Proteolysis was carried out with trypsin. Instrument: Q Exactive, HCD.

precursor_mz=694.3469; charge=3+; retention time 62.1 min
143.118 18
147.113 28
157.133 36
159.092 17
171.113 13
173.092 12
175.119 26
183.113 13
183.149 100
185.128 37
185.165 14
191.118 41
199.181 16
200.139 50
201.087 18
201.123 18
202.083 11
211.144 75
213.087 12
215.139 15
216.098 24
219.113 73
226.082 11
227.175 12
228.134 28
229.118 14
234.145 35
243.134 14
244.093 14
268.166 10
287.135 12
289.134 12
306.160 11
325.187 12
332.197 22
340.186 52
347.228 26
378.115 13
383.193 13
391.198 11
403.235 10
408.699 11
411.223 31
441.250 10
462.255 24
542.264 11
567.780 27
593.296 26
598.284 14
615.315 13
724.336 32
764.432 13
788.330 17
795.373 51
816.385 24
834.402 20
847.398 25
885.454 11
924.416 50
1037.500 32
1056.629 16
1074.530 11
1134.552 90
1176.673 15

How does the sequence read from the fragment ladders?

The precursor has m/z 694.3469 and charge 3+, which gives a neutral mass of 2080.019 Da.

y series, read from the C-terminus, starting from water plus a proton (19.018):
y1 147.113: +128.095 = K
y2 234.145: +87.032 = S
y3 347.228: +113.083 = L/I
y4 462.255: +115.027 = D
y5 593.296: +131.041 = M
y6 724.336: +131.040 = M
y7 795.373: +71.037 = A
y8 924.416: +129.043 = E
y9 1037.500: +113.084 = L/I
y10 1134.552: +97.052 = P
Subtract the last y ion from the whole peptide (MH+): 946.47 = a gap that this step does not resolve

b-ion ladder, read starting at the N-terminus, from a single proton (1.007):
b2 219.113: +218.106 = a gap (could be A + F, in either order)
b3 332.197: +113.084 = L/I
b4 403.235: +71.038 = A
b(n) 834.402: +431.167 = a gap that this step does not resolve

Given the precursor mass, the b ion at 834.402 and the y ion at 1134.552 break bonds that are 113.08 apart: L/I

Together the steps give (218.106 Da)LA(431.167 Da)LPLEAMMDLSK, with each open stretch written as its mass. I and L are not distinguished.

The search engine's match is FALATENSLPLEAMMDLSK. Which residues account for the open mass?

The gap of 218.106 is FA, calculated 218.106.
The gap of 431.167 is TENS, calculated 431.165.
Its calculated mass is 2080.022 Da, and the precursor gives 2080.019.

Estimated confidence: confident, 99%
Ions assigned: 147.113 -> y1, 191.118 -> a2, 219.113 -> b2, 234.145 -> y2, 332.197 -> b3, 340.186 -> int PLE, 347.228 -> y3, 378.115 -> int MMD, 403.235 -> b4, 411.223 -> int PLEA, 462.255 -> y4, 542.264 -> int PLEAM, 567.780 -> y10²⁺, 593.296 -> y5, 615.315 -> b6-H2O, 724.336 -> y6, 795.373 -> y7, 816.385 -> b8-H2O, 834.402 -> b8, 924.416 -> y8, 1037.500 -> y9, 1134.552 -> y10